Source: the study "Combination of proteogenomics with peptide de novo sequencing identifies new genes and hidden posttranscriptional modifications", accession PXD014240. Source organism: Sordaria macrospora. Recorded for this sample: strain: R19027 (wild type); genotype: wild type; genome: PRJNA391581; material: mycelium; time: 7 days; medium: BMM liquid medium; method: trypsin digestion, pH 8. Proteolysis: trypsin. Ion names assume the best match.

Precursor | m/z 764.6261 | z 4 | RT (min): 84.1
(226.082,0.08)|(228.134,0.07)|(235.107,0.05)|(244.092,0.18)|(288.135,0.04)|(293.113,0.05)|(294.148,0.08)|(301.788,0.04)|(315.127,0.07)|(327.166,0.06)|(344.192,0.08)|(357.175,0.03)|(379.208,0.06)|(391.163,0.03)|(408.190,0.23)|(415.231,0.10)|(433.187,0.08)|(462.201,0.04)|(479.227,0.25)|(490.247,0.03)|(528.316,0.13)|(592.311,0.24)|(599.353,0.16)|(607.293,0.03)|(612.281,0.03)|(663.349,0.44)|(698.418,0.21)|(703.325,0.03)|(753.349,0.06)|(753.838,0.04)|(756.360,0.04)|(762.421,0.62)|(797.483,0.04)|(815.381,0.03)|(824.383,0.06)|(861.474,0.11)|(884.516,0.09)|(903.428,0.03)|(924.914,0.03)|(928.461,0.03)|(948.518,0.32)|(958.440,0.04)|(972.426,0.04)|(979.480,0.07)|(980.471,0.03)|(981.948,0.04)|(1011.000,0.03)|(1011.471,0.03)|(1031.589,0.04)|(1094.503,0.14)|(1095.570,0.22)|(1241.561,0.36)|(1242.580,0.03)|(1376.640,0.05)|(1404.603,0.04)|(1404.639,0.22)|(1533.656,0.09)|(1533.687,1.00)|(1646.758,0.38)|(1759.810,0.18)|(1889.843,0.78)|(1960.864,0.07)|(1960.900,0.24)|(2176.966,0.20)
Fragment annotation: y(2) +M(ox)K = 294.148; y(3) +N = 408.190; y(4) +A = 479.227; y(5) +L = 592.311; y(6) +A = 663.349; y(7) +V = 762.421; y(8) +V = 861.474; y(9) +S = 948.518; y(10) +F = 1095.570; b(4) = 379.208; b(9) = 979.480; b(9)²⁺ = 490.247; b(9)³⁺ = 327.166; b(10) +D = 1094.503; b(11) +F = 1241.561; b(12) +Y = 1404.639; b(13) +E = 1533.687; b(14) +I = 1646.758; b(16) +NE = 1889.843; b(17) +A = 1960.900; b(18)³⁺ +F = 703.325; y(3)-CH4SO = 344.192; y(3)-NH3 = 391.163; y(4)-CH4SO = 415.231; y(4)-NH3 = 462.201; y(5)-CH4SO = 528.316; y(6)-CH4SO = 599.353; y(7)-CH4SO = 698.418; y(8)-CH4SO = 797.483; y(9)-CH4SO = 884.516; y(10)-CH4SO = 1031.589; b(11)-H2O²⁺ = 612.281; b(14)-NH3²⁺ = 815.381; b(17)-NH3²⁺ = 972.426; b(19)-H2O = 2176.966; a(12) = 1376.640; internal NE-H2O = 226.082; internal IN = 228.134; internal FS = 235.107; internal NE = 244.092; internal YE = 293.113; internal NEA = 315.127; internal EIN = 357.175
Interpretation: HAGIKEEDVDFYEINEAFSVVALANM(ox)K [firm, 99%]
Formula: C136H207N33O45S
Error: +3.5 ppm
Bond coverage: 17 of 26
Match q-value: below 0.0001
Source protein: acetyl-CoA C-acetyltransferase (SMACR_05789, A0A8S8ZIR3)
Position in protein: 308-334
Protein's organism: Sordaria macrospora
Observed mass: 3054.475 Da
Residues whose order the peaks leave open: H1-I4, K5-V9, N15-E16, M26-K27